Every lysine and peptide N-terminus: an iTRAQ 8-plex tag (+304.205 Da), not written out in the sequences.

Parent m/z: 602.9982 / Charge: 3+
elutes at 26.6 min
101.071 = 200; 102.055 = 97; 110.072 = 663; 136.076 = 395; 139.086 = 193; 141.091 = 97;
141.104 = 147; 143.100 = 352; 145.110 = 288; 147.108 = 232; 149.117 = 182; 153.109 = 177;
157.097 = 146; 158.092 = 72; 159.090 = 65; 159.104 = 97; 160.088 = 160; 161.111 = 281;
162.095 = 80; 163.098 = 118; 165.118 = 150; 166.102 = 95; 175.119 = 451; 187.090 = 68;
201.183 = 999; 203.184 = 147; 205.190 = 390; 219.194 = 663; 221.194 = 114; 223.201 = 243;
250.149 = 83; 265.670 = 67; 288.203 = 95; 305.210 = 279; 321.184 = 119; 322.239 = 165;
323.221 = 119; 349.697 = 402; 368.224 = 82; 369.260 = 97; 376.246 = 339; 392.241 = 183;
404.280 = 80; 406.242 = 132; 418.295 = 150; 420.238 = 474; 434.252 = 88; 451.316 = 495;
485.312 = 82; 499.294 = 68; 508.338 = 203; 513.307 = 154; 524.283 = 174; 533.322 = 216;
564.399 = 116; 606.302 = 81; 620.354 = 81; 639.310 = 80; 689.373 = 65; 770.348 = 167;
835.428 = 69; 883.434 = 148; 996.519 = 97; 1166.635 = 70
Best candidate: AHQGLLLMDTTFR
Certainty: high, 99%
PTMs: only the fixed ones
Theoretical neutral mass: 1805.9765 Da
Precursor error: -2.1 ppm
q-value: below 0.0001
Order taken from the database: T10-F12
What each peak is: 175.119 y1+, 524.283 y4+, 639.310 y5+, 770.348 y6+, 883.434 y7+, 996.519 y8+, 1166.635 y10+, 376.246 b1+, 513.307 b2+, 321.184 b3++, 349.697 b4++, 406.242 b5++, 158.092 y1-NH3+, 485.312 a2+, 101.071 immonium Q, 110.072 immonium H, 305.210 intact tag

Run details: The origin of the sample is Acanthochromis polyacanthus. Conditions of this sample: material: whole brain; time: juvenile, 5 weeks old; extract: protein, tryptic peptides, SCX fractionated; mixed channels: control and elevated CO2 (short-term, long-term, inter-generational) for sensitive and tolerant parental phenotypes. Proteolytic enzyme: trypsin. Measurements were performed with Q Exactive HF as the instrument.